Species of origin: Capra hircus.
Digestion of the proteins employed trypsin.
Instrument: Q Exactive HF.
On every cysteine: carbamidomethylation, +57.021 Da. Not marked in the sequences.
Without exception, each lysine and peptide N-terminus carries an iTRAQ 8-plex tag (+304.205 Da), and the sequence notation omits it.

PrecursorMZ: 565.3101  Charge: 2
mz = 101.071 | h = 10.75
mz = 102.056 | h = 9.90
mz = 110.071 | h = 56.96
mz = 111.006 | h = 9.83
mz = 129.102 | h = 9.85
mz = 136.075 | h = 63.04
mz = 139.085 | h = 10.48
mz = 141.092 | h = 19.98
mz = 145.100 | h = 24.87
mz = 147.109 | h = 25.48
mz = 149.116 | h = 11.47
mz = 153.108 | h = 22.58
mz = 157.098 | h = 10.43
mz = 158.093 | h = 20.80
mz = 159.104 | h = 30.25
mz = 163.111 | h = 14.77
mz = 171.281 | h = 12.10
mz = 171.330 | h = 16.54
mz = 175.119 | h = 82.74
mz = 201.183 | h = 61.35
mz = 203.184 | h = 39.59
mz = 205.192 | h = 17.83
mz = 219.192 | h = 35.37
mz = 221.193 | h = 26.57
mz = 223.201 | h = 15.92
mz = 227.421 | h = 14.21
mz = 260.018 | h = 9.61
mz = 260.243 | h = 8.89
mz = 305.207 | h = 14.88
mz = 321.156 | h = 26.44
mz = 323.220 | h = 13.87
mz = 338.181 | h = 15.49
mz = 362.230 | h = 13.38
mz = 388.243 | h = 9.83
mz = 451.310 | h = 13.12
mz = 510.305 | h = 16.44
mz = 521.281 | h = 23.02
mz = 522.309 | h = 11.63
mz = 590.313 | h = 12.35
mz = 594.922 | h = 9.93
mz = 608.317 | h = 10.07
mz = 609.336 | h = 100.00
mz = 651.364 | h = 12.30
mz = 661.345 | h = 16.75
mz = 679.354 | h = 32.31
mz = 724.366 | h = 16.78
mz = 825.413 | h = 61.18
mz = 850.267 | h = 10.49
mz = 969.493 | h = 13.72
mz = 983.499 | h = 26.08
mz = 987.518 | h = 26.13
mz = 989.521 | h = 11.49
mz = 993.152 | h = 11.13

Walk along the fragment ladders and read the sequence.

Precursor at m/z 565.3101 and 2+, hence neutral mass 1128.606 Da.

y series, read from the C-terminus, beginning at water plus a proton (19.018):
y1 175.119: +156.101 = R
y2 338.181: +163.062 = Y
y4 522.309: +184.128 = maybe A + L/I; order not shown
y5 609.336: +87.027 = S
y6 724.366: +115.030 = D
Last y -> MH+ (whole peptide): 405.25 = T with the terminal +304.21

b ladder as read from the N-terminus, with a proton (1.007) as the base:
b2 521.281: +520.274 = maybe D + T, or E + S, after taking off the terminal +304.21; order not shown
b3 608.317: +87.036 = S
b4 679.354: +71.037 = A
Remaining mass between the last b ion and MH+ - H2O: 432.25 = a gap (residues unknown)

From b 679.354, y 338.181 and the neutral mass: 113.09 = L/I

Answer: the peptide is TDSALYR, with calculated mass 1128.608 Da. Telling L from I takes more than these masses.

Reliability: near certain
Identified fragments:
  175.119 y1
  338.181 y2
  522.309 y4
  609.336 y5
  724.366 y6
  521.281 b2
  608.317 b3
  679.354 b4
  158.093 y1-NH3
  321.156 y2-NH3
  590.313 b3-H2O
  661.345 b4-H2O
  651.364 a4
  136.075 imm. Y